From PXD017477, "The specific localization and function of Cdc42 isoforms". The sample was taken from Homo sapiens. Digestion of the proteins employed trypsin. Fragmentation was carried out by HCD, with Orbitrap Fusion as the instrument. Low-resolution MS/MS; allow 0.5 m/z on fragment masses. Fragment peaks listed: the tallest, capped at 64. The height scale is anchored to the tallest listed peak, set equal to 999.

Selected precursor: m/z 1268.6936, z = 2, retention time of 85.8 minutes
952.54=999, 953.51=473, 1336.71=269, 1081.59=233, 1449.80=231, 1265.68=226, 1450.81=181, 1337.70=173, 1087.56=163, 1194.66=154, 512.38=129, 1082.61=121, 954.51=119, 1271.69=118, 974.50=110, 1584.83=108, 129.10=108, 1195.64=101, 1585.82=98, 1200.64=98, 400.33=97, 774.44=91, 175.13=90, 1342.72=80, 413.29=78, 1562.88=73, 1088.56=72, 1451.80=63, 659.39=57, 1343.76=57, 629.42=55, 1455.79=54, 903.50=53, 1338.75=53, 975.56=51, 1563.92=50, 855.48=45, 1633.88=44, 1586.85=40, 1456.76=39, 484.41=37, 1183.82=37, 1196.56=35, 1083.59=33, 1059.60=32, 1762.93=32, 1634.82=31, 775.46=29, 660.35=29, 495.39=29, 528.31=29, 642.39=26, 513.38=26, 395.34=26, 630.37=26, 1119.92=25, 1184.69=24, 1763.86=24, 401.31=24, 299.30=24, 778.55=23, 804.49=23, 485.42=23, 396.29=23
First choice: GLKNVFDEAILAALEPPETQPKR
Chance of being right: 99%
Modifications: none | Chemical formula: C114H186N30O35 | Error: +1.2 ppm | Explained intensity: 90% | Bonds covered: 18 of 22 | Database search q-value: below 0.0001 | Protein match: Isoform 1 of Cell division control protein 42 homolog (CDC42, P60953-1) | Protein positions: 164-186 | Species: Homo sapiens | Order not fixed by the main ion series: G1-K3, P17-E18, P21-K22
Ions assigned: 175.13 y1 | 299.30 b3 | 395.34 b4-H2O | 400.33 y3 | 401.31 y3+i | 413.29 b4 | 484.41 a5 | 495.39 b5-NH3 | 512.38 b5 | 513.38 b5+i | 528.31 y4 | 629.42 y5 | 630.37 y5+i | 642.39 b6-NH3 | 659.39 b6 | 660.35 b6+i | 774.44 b7 | 775.46 b7+i | 855.48 y7 | 903.50 b8 | 952.54 y8 | 953.51 y8+i | 974.50 b9 | 975.56 b9+i | 1059.60 a10 | 1081.59 y9 | 1082.61 y9+i | 1087.56 b10 | 1088.56 b10+i | 1194.66 y10 | 1195.64 y10+i | 1200.64 b11 | 1265.68 y11 | 1271.69 b12 | 1336.71 y12 | 1337.70 y12+i | 1342.72 b13 | 1343.76 b13+i | 1449.80 y13 | 1450.81 y13+i | 1455.79 b14 | 1456.76 b14+i | 1562.88 y14 | 1563.92 y14+i | 1584.83 b15 | 1585.82 b15+i | 1633.88 y15 | 1634.82 y15+i | 1762.93 y16 | 1763.86 y16+i